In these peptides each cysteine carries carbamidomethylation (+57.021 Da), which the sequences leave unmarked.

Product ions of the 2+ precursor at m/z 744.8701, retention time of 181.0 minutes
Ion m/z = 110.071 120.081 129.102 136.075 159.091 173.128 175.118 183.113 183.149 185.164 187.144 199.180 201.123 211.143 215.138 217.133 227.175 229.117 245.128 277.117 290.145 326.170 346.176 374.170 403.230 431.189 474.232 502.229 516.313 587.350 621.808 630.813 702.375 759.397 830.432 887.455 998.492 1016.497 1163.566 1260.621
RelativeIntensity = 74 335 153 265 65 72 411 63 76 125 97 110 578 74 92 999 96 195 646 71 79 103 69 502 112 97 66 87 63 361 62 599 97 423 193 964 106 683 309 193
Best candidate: DLPFEGAGDALLDR - 99%
PTMs: none | Intensity explained: 88% | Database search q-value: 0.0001
Fragment annotation: y1 175.118 | y2 290.145 | y3 403.230 | y4 516.313 | y5 587.350 | y6 702.375 | y7 759.397 | y8 830.432 | y9 887.455 | y10 1016.497 | y11 1163.566 | y12 1260.621 | y12²⁺ 630.813 | b2 229.117 | b3 326.170 | y10-H2O 998.492 | y12-H2O²⁺ 621.808 | a2 201.123 | internal LP-CO 183.149 | internal LL-CO 199.180 | internal LP 211.143 | internal PF-CO 217.133 | internal LL 227.175 | internal PF 245.128 | internal FE 277.117 | internal PFE 374.170 | internal PFEG 431.189 | internal PFEGA 502.229 | imm F 120.081

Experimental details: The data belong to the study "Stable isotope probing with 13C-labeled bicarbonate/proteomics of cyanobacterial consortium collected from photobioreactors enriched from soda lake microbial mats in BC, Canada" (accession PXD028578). Recorded for this sample: organism: cyanobacterial consortium (Candidatus Phormidium alkaliphilum with heterotrophic bacteria); material: cell pellet; treatment: 13C-bicarbonate (2% 13C); setting: stirred photobioreactor, 16:8 h light:dark. Digestion: trypsin. The peptide ions were fragmented by HCD; the mass spectrometer was Q Exactive.